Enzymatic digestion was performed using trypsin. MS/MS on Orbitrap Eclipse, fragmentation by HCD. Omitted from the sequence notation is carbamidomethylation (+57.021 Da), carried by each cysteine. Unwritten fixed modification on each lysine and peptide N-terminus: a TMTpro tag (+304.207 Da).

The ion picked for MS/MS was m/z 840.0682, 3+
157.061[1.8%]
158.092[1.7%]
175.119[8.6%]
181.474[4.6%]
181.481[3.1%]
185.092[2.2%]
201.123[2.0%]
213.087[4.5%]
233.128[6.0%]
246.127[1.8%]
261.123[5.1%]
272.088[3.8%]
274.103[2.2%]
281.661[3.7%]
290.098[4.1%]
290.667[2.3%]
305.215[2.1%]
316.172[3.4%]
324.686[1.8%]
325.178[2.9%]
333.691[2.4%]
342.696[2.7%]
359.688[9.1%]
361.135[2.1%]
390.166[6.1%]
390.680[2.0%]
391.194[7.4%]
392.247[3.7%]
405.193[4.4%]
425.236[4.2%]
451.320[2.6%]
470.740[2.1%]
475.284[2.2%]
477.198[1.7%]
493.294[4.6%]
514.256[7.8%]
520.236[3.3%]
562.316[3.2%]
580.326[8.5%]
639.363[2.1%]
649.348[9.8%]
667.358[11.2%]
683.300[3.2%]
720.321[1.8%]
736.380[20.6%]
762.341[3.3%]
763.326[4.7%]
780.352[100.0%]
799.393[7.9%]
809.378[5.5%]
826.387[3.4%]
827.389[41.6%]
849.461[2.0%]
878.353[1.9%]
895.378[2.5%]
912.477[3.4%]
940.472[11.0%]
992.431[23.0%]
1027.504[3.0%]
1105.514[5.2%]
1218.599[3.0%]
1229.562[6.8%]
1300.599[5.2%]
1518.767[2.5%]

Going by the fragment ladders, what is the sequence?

Precursor record: m/z 840.0682 | charge 3+ | neutral mass 2517.183 Da.

y series, read from the C-terminus, beginning at water plus a proton (19.018):
y1 175.119: +156.101 = R
y3 391.194: +216.075 = a gap that could be D + T, or E + S
y4 520.236: +129.042 = E
y5 683.300: +163.064 = Y
y6 780.352: +97.052 = P
y7 895.378: +115.026 = D
y8 992.431: +97.053 = P
y9 1105.514: +113.083 = L/I
y10 1218.599: +113.085 = L/I
From the last y ion up to MH+: 1299.59 = a stretch of undetermined residues

Starting from a proton (1.007), the b series reads from the N-terminus:
b1 392.247: +391.240 = S with the terminal +304.21
b2 493.294: +101.047 = T
b3 580.326: +87.032 = S
b4 667.358: +87.032 = S
b5 827.389: +160.031 = C(+57.02)
b6 940.472: +113.083 = L/I
b7 1027.504: +87.032 = S
b9 1229.562: +202.058 = a gap that could be A + M, or D + S
b10 1300.599: +71.037 = A

These singly charged ions give only part of the sequence: STSSCLS[gap 202.058]ALLPDPYE[gap 216.075]R. L is written for L/I.

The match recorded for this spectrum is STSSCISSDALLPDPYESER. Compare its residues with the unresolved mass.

Gap 202.058 -> SD (202.059)
Gap 216.075 -> SE (216.075)
Total: 2517.187 Da calculated, 2517.183 Da from the precursor.

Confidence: 99%
Peaks accounted for: 175.119 y1; 391.194 y3; 520.236 y4; 683.300 y5; 780.352 y6; 390.680 y6^2; 895.378 y7; 992.431 y8; 1105.514 y9; 1218.599 y10; 392.247 b1; 493.294 b2; 580.326 b3; 667.358 b4; 827.389 b5; 940.472 b6; 1027.504 b7; 1229.562 b9; 1300.599 b10; 158.092 y1-17; 762.341 y6-18; 763.326 y6-17; 878.353 y7-17; 475.284 b2-18; 562.316 b3-18; 649.348 b4-18; 809.378 b5-18; 639.363 a4; 799.393 a5; 912.477 a6; 185.092 int PD-28; 201.123 int IS; 213.087 int PD; 233.128 int PY-28; 261.123 int PY; 272.088 int SSD-18; 274.103 int SDA; 290.098 int SSD; 361.135 int SSDA; 390.166 int PYE; 477.198 int PYES; 305.215 intact tag